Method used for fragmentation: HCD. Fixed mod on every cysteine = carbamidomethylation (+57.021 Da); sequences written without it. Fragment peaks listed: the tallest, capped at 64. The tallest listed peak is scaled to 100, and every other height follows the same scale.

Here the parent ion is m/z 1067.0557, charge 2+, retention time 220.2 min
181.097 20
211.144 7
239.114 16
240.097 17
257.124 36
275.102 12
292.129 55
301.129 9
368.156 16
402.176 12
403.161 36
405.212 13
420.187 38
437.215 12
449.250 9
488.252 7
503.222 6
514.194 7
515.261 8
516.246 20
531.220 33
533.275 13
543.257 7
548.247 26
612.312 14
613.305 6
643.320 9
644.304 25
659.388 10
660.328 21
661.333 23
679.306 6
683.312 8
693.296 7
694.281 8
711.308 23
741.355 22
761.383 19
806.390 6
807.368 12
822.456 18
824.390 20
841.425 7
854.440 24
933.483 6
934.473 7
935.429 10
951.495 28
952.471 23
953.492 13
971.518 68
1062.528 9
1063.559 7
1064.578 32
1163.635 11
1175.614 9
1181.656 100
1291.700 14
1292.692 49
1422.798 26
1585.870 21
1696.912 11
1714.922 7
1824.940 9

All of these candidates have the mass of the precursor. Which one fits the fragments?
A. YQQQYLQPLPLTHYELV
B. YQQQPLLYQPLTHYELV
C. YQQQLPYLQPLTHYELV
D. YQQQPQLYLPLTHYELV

Answer: A
Matched b and y fragment ions: 11 for A, 7 for B, 8 for C and 7 for D.

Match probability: 0.99
Fragment matches: 660.328 (y5), 761.383 (y6), 971.518 (y8), 1181.656 (y10), 1422.798 (y12), 1585.870 (y13), 292.129 (b2), 420.187 (b3), 548.247 (b4), 711.308 (b5), 824.390 (b6), 1163.635 (y10-H2O), 1291.700 (y11-H2O), 1292.692 (y11-NH3), 1824.940 (y15-NH3), 275.102 (b2-NH3), 402.176 (b3-H2O), 403.161 (b3-NH3), 531.220 (b4-NH3), 693.296 (b5-H2O), 694.281 (b5-NH3), 806.390 (b6-H2O), 807.368 (b6-NH3), 935.429 (b7-NH3), 683.312 (a5), 211.144 (int. PL), 239.114 (int. TH), 257.124 (int. QQ), 301.129 (int. HY), 405.212 (int. QYL), 449.250 (int. PLTH), 515.261 (int. LTHY), 533.275 (int. QQYL), 543.257 (int. HYEL), 612.312 (int. PLTHY), 659.388 (int. PLPLTH), 741.355 (int. PLTHYE)